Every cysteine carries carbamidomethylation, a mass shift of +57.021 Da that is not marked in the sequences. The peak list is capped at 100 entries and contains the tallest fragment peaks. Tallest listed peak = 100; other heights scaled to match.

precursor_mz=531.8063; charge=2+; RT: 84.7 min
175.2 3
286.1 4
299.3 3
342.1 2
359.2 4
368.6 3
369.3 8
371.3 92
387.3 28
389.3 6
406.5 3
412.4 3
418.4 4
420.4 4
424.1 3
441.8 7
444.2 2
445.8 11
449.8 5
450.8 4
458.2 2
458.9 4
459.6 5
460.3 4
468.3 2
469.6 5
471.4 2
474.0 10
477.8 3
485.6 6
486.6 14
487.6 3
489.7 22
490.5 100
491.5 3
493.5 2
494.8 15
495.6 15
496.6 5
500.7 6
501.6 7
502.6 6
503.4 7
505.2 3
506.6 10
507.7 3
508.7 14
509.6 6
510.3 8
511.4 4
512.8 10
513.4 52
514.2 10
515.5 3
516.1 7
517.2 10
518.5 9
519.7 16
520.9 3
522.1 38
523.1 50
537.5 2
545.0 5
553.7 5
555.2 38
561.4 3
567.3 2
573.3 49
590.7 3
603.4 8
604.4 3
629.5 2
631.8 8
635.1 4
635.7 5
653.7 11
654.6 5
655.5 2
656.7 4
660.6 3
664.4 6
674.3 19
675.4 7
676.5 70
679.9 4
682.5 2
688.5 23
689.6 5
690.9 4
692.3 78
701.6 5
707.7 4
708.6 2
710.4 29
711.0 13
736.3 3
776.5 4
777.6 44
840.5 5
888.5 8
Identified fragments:
175.2 → y1
387.3 → y3
692.3 → y6
371.3 → b3
676.5 → b6
888.5 → b8
603.4 → y5-H2O
424.1 → b4-H2O
523.1 → prec-H2O++
Candidate: VRDAFSIVR
Certainty: 0.80
Lower-ranked matches: something else 0.20
Observed mass: 1061.598 Da

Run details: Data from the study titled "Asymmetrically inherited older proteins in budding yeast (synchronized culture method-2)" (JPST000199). Taxon: Saccharomyces cerevisiae. The sample: run type: fraction series; material: mother cells; time: one synchronized cell cycle from virgin G1 cells; fraction: 8. The proteins underwent trypsin digestion. Instrument = LTQ Orbitrap. The fragment scans are low resolution (about ±0.5 m/z).